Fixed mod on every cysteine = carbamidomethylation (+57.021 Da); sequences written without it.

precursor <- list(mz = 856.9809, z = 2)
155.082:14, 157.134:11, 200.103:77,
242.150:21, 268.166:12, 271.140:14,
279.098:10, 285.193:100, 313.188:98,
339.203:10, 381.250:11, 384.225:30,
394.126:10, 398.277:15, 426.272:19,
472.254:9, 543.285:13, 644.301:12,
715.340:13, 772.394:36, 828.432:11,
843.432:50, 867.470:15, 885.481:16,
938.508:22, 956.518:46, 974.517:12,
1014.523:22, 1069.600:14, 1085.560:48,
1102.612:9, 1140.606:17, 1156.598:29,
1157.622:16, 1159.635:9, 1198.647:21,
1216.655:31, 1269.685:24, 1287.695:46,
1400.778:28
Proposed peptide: AGAIIAGGKGTAGDKIEAL - very likely
Modifications: none | Molecular formula: C74H129N21O25 | Monoisotopic mass: 1711.9468 Da | Mass error: +0.2 ppm | Intensity explained: 52% | Cleavages seen: 8 of 18 | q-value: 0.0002 | Protein: Succinate--CoA ligase [ADP/GDP-forming] subunit alpha, mitochondrial (sucl-2, O02642) | Measured neutral mass: 1711.947 Da | Cleavage: one end was not made by the enzyme
Peaks accounted for: 200.103 = b3; 242.150 = int. GAI; 285.193 = a4; 313.188 = b4; 398.277 = a5; 426.272 = b5; 974.517 = y10; 1102.612 = y11; 1140.606 = b14; 1159.635 = y12; 1198.647 = y13-H2O; 1216.655 = y13; 1269.685 = y14-H2O; 1287.695 = y14; 1400.778 = y15

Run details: The sample analysed here came from Caenorhabditis elegans. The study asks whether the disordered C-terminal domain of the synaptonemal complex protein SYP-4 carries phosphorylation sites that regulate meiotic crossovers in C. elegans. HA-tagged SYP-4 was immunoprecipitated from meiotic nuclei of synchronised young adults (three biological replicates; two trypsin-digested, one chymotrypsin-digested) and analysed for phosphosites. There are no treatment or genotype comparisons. Sample details: strain: syp-4::ha(ie29); gfp::cosa-1(meIs8); genotype: HA-tagged SYP-4, GFP-tagged COSA-1; material: meiotic nuclei from germline; time: young adult (48 hours after L1); medium: peptone-enriched nematode growth medium with E. coli OP50; treatment: bait: anti-HA antibody (SYP-4::HA); extract: anti-HA immunoprecipitation, in-gel digestion. Enzymatic digestion was performed using chymotrypsin.